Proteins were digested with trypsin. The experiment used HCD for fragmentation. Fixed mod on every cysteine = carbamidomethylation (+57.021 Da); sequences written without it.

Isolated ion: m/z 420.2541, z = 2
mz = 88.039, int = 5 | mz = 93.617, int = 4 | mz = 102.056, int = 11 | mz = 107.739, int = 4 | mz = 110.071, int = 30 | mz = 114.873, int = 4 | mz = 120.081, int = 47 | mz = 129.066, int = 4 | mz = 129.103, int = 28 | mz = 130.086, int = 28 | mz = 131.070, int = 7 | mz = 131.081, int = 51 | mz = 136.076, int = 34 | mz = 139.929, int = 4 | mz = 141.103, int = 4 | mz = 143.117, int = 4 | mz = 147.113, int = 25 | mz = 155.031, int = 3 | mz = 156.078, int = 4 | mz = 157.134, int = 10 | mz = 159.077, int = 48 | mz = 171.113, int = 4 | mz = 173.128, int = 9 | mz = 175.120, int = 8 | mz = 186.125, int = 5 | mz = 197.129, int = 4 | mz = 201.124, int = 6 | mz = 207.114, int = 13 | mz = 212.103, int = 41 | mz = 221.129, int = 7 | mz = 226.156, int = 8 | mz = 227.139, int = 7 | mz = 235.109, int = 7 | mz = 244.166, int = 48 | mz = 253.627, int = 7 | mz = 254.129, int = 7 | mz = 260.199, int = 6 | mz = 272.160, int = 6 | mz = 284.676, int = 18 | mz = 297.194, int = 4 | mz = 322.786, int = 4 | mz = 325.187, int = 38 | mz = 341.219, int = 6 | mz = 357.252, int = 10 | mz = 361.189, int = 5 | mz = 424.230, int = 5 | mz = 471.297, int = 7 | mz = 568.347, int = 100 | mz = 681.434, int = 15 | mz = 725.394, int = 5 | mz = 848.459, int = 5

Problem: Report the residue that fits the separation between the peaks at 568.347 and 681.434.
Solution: Difference 113.087, in line with leucine or isoleucine (L/I) (residue mass 113.084).

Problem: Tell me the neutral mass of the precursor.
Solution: The value is 838.494 Da, the product of (m/z − 1.00728) and 2.

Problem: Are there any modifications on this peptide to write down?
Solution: No, there is none to report.

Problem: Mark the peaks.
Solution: 147.113 [y1], 244.166 [y2], 357.252 [y3], 471.297 [y4], 568.347 [y5], 284.676 [y5^2+], 681.434 [y6], 341.219 [y6^2+], 159.077 [b2], 272.160 [b3], 129.103 [y1-H2O], 130.086 [y1-NH3], 226.156 [y2-H2O], 227.139 [y2-NH3], 131.081 [a2], 212.103 [internal-PN], 325.187 [internal-LPN]

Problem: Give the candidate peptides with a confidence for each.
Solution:
1. SALPNLPK 99%

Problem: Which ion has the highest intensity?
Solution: The m/z 568.347 peak is y5, meaning the last 5 residues (PNLPK), charge 1+.

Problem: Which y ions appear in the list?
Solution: y1, y2, y3, y4, y5 and y6.

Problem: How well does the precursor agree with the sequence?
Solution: Error +2.8 ppm vs. calculated m/z 420.2529.